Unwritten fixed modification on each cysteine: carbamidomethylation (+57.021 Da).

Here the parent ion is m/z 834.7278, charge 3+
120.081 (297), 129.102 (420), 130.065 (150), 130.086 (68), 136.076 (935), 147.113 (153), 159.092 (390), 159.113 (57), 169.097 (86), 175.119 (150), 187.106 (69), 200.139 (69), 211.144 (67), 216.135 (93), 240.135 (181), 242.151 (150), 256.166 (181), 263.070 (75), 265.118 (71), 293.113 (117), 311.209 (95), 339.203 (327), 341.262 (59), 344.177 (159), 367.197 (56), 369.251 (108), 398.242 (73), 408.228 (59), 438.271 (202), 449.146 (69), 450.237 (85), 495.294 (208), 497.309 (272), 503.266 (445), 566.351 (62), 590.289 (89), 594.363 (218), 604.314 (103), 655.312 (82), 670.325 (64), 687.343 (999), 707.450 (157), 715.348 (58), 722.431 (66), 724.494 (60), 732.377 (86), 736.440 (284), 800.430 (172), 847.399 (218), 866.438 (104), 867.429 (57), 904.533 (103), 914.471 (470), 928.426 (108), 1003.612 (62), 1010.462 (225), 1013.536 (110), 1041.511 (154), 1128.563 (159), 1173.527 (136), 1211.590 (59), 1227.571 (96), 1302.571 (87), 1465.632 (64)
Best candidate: SKFYESWLWM[+15.9949]DVNLPSQAER (confidence 99%)
Error: -2.8 ppm
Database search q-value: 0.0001
Protein match: Complement component c3b, tandem duplicate 1 (LOC127354096, A0A8C4GSL5)
Species: Dicentrarchus labrax
Measured neutral mass: 2501.162 Da
Marked peaks:
120.081 297 immonium F
129.102 420 n/a
130.065 150 n/a
130.086 68 n/a
136.076 935 immonium Y
147.113 153 n/a
159.092 390 immonium W
159.113 57 n/a
169.097 86 n/a
175.119 150 y1
187.106 69 n/a
200.139 69 n/a
211.144 67 int(LP)
216.135 93 b2
240.135 181 n/a
242.151 150 n/a
256.166 181 n/a
263.070 75 int(M[+15.9949]D)
265.118 71 int(YE-CO)
293.113 117 int(YE)
311.209 95 n/a
339.203 327 n/a
341.262 59 n/a
344.177 159 y6++
367.197 56 n/a
369.251 108 n/a
398.242 73 n/a
408.228 59 n/a
438.271 202 n/a
449.146 69 n/a
450.237 85 n/a
495.294 208 n/a
497.309 272 n/a
503.266 445 y4
566.351 62 n/a
590.289 89 y5
594.363 218 n/a
604.314 103 n/a
655.312 82 b5
670.325 64 y6-NH3
687.343 999 y6
707.450 157 n/a
715.348 58 n/a
722.431 66 n/a
724.494 60 n/a
732.377 86 n/a
736.440 284 n/a
800.430 172 y7
847.399 218 n/a
866.438 104 n/a
867.429 57 n/a
904.533 103 n/a
914.471 470 y8
928.426 108 b7
1003.612 62 n/a
1010.462 225 n/a
1013.536 110 y9
1041.511 154 b8
1128.563 159 y10
1173.527 136 n/a
1211.590 59 n/a
1227.571 96 b9
1302.571 87 n/a
1465.632 64 n/a

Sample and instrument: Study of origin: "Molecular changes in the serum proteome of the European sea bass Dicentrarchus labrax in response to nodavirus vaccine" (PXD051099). The sample originates from Dicentrarchus labrax. Conditions of this sample: material: blood serum. Protease used: trypsin. Instrument used: Orbitrap Exploris 480.